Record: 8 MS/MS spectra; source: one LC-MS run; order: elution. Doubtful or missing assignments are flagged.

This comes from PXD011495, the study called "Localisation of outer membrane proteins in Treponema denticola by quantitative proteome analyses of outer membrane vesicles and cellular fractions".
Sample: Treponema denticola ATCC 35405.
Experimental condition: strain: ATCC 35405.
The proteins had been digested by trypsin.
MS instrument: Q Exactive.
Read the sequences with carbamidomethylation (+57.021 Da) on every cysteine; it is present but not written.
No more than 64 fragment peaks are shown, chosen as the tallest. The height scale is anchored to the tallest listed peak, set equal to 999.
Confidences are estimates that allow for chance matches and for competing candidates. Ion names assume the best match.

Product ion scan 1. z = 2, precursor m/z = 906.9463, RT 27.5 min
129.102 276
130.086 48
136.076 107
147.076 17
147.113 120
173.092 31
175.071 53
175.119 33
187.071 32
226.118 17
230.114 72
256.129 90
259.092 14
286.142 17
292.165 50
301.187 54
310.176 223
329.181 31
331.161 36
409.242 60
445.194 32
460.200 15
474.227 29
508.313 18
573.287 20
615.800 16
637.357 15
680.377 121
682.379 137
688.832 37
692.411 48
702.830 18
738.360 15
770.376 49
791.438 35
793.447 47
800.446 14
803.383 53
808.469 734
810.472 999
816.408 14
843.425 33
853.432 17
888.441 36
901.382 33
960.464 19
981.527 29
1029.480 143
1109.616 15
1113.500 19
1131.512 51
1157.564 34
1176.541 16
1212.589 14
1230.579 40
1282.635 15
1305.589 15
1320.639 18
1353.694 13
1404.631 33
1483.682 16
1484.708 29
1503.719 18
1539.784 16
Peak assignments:
129.102,y1-H2O
130.086,y1-NH3
136.076,imm Y
147.113,y1
173.092,b2
230.114,b3
301.187,a4
329.181,b4
803.383,y6
1029.480,y8
1157.564,y9
1320.639,y10
Leading candidate: TAGVYYKPEPCRNEK isolated at M+1 99%
Calculated monoisotopic mass: 1810.8672 Da | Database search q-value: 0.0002

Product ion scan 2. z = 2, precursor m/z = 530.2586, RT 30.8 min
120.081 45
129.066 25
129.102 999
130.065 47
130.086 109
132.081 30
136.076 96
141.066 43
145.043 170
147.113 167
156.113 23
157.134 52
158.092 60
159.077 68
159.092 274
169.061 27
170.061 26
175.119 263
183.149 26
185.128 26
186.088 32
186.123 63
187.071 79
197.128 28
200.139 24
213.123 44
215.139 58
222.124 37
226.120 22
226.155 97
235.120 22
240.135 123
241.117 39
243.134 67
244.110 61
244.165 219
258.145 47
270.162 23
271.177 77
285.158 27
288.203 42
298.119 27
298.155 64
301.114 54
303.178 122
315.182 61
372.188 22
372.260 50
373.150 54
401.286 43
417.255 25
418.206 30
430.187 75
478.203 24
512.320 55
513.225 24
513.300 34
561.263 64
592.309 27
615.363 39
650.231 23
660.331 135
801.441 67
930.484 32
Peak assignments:
158.092,y1-NH3
159.077,a2
169.061,b2-H2O
175.119,y1
187.071,b2
301.114,b3
303.178,y3
418.206,y4
561.263,y5
660.331,y6
Leading candidate: GENVVE(me)DAGR 90%
Calculated monoisotopic mass: 1058.4993 Da | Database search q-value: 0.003

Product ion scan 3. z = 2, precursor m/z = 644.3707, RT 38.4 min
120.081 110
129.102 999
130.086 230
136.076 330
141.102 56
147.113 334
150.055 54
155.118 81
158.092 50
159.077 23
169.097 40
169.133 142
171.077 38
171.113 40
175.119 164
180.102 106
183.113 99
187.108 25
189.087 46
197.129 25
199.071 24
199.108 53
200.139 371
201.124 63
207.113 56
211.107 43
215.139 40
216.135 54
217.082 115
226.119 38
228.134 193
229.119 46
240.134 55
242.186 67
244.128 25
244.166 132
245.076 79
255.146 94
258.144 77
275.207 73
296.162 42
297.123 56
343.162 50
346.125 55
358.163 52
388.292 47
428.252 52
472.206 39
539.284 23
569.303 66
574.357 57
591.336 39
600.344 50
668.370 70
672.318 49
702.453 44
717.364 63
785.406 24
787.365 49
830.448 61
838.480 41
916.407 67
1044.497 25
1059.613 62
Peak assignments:
129.102,y1-H2O
130.086,y1-NH3
147.113,y1
200.139,a2
211.107,b2-NH3
228.134,b2
275.207,y2
343.162,b3
358.163,internal-LDE
388.292,y3
428.252,internal-LKAD
472.206,b4
574.357,y5
702.453,y6
1059.613,y9
Leading candidate: NLDELKADIKK isolated at M+1 99%
Calculated monoisotopic mass: 1285.7242 Da | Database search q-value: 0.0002

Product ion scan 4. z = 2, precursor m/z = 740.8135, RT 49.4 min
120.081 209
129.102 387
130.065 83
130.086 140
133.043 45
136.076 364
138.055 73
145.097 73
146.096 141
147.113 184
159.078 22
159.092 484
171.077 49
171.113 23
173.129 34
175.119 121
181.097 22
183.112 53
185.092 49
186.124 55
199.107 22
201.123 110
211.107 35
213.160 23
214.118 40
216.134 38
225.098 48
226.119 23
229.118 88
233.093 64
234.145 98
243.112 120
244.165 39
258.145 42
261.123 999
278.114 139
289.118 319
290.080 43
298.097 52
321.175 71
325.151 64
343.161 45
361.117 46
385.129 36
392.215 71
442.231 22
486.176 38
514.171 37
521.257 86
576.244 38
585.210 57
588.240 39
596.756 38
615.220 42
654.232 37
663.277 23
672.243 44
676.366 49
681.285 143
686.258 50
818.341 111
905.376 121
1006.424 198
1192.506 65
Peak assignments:
120.081,imm F
129.102,y1-H2O
130.086,y1-NH3
133.043,imm C(cam)
147.113,y1
159.092,imm W
216.134,y2-H2O
225.098,internal-SH
234.145,y2
261.123,a2
289.118,b2
290.080,internal-CE
298.097,internal-HC
321.175,y3
361.117,internal-CEA
385.129,internal-SHC
392.215,y4
486.176,internal-TSHC
514.171,internal-SHCE
521.257,y5
576.244,b4
588.240,y10-NH3^2
596.756,y10^2
663.277,b5
681.285,y6
818.341,y7
905.376,y8
1006.424,y9
1192.506,y10
Leading candidate: (+26)-DFWTSHCEASSK 85% / another sequence or form 15%
Calculated monoisotopic mass: 1479.6089 Da | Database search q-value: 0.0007

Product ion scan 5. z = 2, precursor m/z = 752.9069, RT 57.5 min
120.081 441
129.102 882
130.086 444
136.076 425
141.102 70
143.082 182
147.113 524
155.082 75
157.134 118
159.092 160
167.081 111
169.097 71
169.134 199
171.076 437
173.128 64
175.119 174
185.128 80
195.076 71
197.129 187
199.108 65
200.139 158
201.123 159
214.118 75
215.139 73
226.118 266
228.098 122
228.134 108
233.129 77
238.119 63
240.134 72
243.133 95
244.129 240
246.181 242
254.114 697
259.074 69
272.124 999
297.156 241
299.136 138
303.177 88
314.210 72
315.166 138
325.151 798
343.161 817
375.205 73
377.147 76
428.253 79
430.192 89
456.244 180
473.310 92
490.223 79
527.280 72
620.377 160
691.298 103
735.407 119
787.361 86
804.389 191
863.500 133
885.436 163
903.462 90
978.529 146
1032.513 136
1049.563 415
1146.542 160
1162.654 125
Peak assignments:
120.081,imm F
129.102,y1-H2O
130.086,y1-NH3
143.082,a2
147.113,y1
157.134,internal-AI-CO
171.076,b2
185.128,internal-AI
200.139,internal-NL-CO
228.134,internal-NL
244.129,a3
246.181,y2
254.114,b3-H2O
272.124,b3
315.166,a4
325.151,b4-H2O
343.161,b4
375.205,internal-FNL
377.147,internal-DFN
428.253,a5
430.192,internal-ADKD
456.244,b5
473.310,y4
527.280,b6
620.377,y5
735.407,y6
863.500,y7
885.436,b9
978.529,y8
1049.563,y9
1146.542,b11
1162.654,y10
Leading candidate: (+26)-SGTAIADKDFNLVK 90%
Calculated monoisotopic mass: 1503.7933 Da | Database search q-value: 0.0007

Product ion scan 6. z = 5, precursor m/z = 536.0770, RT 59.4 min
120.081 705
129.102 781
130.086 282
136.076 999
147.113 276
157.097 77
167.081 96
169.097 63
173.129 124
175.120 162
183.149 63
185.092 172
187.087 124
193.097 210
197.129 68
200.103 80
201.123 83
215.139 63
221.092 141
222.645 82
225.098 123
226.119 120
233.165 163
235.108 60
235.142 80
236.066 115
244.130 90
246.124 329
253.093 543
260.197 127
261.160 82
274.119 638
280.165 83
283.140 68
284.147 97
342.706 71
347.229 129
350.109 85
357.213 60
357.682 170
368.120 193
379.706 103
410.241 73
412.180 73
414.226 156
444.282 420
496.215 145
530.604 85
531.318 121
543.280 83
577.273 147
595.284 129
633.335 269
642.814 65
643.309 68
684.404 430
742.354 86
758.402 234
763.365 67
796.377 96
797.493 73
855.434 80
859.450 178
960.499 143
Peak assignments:
120.081,imm F
129.102,y1-H2O
130.086,y1-NH3
136.076,imm Y
147.113,y1
157.097,internal-SP-CO
167.081,internal-SP-H2O
173.129,internal-VT-CO
185.092,internal-SP
193.097,internal-GY-CO
201.123,internal-VT
221.092,internal-GY
222.645,y4^2
225.098,a2
233.165,internal-FL-CO
244.130,internal-DK
253.093,b2
260.197,y2
261.160,internal-FL
347.229,y3
350.109,b3-H2O
368.120,b3
379.706,y8^2
444.282,y4
496.215,b4
531.318,y5
577.273,b5-H2O
595.284,b5
642.814,b11^2
742.354,b6
758.402,y8
855.434,b7
859.450,y9
960.499,y10
Leading candidate: DHDKVFLGDKEIGYVTTGT(-h2o)SSPSLK 55% / DHDKVFLGDKEIGYVTTGTS(-h2o)SPSLK 30% / another sequence or form 15%

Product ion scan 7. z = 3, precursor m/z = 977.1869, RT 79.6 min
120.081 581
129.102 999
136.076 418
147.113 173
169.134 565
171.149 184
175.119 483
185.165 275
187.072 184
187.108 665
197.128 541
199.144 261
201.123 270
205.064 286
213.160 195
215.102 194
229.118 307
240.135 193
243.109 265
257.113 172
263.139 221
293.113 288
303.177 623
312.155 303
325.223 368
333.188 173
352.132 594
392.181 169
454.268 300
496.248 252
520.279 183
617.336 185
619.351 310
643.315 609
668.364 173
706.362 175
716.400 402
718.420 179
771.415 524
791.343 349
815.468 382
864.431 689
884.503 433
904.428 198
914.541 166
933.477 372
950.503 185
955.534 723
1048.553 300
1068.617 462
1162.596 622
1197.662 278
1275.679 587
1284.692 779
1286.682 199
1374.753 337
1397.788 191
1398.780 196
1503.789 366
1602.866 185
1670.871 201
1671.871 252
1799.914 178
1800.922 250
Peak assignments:
120.081,imm F
136.076,imm Y
175.119,y1
187.108,a2
215.102,b2
312.155,b3
325.223,internal-PVK
333.188,y3
392.181,internal-EYV
454.268,internal-PVKE
496.248,y4
520.279,internal-VKEY
643.315,y5
668.364,b6
706.362,b13-H2O^2
716.400,internal-PVKEYV
771.415,y6
884.503,y7
955.534,y8
1068.617,y9
1197.662,y10
1284.692,y11
1397.788,y12
1398.780,y12+i
1670.871,y15
1671.871,y15+i
1799.914,y16
1800.922,y16+i
Leading candidate: DVPVKEYVVVEGDTLSEIALKFYGTR isolated at M+2 99%
Calculated monoisotopic mass: 2926.5328 Da | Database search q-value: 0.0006

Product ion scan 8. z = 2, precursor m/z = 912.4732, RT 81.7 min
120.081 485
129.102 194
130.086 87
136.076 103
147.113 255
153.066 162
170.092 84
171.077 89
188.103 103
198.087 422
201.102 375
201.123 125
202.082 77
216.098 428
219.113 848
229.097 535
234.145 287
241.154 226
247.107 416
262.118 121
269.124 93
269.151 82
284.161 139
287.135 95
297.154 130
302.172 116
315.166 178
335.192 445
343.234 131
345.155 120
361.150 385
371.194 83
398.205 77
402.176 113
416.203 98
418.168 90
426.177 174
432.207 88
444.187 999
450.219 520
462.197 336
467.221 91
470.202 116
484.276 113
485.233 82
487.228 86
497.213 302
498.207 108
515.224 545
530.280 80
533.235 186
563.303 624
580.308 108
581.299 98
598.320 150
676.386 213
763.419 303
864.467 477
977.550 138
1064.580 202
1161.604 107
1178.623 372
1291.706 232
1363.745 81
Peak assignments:
120.081,imm F
129.102,y1-H2O
130.086,y1-NH3
147.113,y1
188.103,internal-NT-CO
198.087,internal-NT-H2O
201.123,internal-SI
202.082,internal-NS
216.098,internal-NT
219.113,a2
229.097,b2-H2O
234.145,y2
247.107,b2
262.118,internal-FN
269.124,internal-NTA-H2O
284.161,internal-SIT-H2O
287.135,internal-NTA
297.154,internal-INS-H2O
302.172,internal-SIT
315.166,internal-INS
335.192,y3
361.150,b3
432.207,y4-H2O
444.187,b4-H2O
450.219,y4
462.197,b4
515.224,b5-H2O
533.235,b5
563.303,y5
581.299,y11-NH3^2
676.386,y6
763.419,y7
864.467,y8
977.550,y9
1064.580,y10
1161.604,y11-NH3
1178.623,y11
1291.706,y12
Leading candidate: (ac)-GFNTAINSITSILDTSK 85% / another sequence or form 15%
Calculated monoisotopic mass: 1822.9313 Da | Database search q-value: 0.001